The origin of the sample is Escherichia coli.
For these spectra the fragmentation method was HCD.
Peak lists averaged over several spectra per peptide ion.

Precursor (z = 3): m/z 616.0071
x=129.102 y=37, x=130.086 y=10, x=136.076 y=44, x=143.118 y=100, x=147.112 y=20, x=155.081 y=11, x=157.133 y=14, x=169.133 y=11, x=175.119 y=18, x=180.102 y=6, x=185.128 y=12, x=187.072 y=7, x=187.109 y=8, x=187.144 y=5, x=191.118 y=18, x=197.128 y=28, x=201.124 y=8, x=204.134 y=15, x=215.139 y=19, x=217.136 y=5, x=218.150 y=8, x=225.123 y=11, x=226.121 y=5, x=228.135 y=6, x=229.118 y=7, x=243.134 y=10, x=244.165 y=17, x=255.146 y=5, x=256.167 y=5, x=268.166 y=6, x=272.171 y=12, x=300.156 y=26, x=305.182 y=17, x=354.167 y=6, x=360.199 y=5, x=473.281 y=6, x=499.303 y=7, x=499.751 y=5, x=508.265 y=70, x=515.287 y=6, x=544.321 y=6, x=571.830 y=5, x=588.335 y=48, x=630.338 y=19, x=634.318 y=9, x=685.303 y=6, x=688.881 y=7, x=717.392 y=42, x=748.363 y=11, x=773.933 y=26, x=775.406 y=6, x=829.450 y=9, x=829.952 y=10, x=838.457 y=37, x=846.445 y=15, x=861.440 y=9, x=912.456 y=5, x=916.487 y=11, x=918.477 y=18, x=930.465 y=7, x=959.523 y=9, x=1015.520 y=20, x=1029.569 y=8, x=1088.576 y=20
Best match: AVEIGSFLLGRDPK[Carboxymethyl]TGK
Confidence: 0.99
Other candidates: nothing close
Modifications: carboxymethylation on K14
Chemical formula: C82H136N22O26
Species: Escherichia coli
Peaks accounted for:
129.10	y(1)-H2O
130.09	y(1)-NH3
143.12	a(2)
147.11	y(1)
187.11	y(2)-NH3
201.12	internal-VE-CO
204.13	y(2)
215.14	internal-EI-CO
225.12	internal-EI-H2O
229.12	internal-VE
243.13	internal-EI
300.16	b(3)
305.18	y(3)
515.29	y(9)++
571.83	y(10)++
588.34	y(5)
688.88	y(12)++
717.39	y(13)++
773.93	y(14)++
829.45	y(15)-H2O++
829.95	y(15)-H2O++ M+1
838.46	y(15)++
916.49	y(8)
1029.57	y(9)